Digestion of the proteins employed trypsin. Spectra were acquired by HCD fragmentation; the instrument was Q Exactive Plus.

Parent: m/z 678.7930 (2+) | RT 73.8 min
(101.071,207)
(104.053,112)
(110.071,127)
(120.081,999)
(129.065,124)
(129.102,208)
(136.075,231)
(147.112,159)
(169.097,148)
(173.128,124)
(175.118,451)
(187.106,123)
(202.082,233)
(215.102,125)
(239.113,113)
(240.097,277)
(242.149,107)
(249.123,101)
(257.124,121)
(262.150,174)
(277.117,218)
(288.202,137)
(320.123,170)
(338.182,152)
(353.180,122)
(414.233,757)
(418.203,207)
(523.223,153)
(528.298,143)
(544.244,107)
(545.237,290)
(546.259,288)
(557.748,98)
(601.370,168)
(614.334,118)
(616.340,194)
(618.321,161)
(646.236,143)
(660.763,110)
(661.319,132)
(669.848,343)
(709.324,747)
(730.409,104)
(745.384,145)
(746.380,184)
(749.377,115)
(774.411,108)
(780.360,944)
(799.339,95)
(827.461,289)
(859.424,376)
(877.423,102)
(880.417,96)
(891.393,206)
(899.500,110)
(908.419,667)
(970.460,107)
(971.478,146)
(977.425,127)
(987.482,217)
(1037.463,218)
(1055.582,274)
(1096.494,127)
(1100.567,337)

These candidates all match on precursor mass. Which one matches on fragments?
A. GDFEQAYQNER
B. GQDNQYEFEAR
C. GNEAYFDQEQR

It's A: GDFEQAYQNER. The b and y ions that match come to 8 for A, 1 for B and 1 for C.

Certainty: 0.99
Assigned peaks:
120.08,imm. F
780.36,y6
709.32,y5
908.42,y7
175.12,y1
546.26,y4
136.08,imm. Y
1037.46,y8
101.07,imm. Q
418.20,y3
891.39,y7-NH3
320.12,b3